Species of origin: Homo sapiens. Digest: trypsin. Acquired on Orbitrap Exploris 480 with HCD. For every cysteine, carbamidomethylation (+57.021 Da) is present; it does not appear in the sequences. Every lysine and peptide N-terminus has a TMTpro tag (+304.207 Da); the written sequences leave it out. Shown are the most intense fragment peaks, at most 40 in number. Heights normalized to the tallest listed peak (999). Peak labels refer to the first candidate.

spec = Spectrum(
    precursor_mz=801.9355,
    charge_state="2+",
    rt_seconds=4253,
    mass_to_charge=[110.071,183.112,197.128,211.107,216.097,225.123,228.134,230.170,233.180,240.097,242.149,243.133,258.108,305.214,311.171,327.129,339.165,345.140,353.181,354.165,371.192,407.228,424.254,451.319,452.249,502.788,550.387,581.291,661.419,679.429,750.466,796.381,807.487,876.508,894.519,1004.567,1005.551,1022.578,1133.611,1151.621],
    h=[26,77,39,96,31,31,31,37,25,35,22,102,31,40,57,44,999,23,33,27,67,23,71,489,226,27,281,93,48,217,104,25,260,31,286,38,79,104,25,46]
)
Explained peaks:
* 216.097 = int QS
* 225.123 = int LE-H2O
* 228.134 = int NL
* 240.097 = int EQ-H2O
* 243.133 = int LE
* 258.108 = int EQ
* 305.214 = intact tag
* 327.129 = int EQS-H2O
* 345.140 = int EQS
* 424.254 = a(1)
* 451.319 = y(1)
* 452.249 = b(1)
* 502.788 = y(6)-H2O^2+
* 581.291 = b(2)
* 796.381 = b(4)
* 807.487 = y(4)
* 876.508 = y(5)-H2O
* 894.519 = y(5)
* 1004.567 = y(6)-H2O
* 1005.551 = y(6)-NH3
* 1022.578 = y(6)
* 1133.611 = y(7)-H2O
* 1151.621 = y(7)
Sequence: M(ox)EQSNLEK - 99%
Monoisotopic mass: 1601.8580 Da | Matched intensity: 50% | Bond coverage: 5 of 7 | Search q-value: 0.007 | Organism: Homo sapiens | Residues the ladder does not order: N5-E7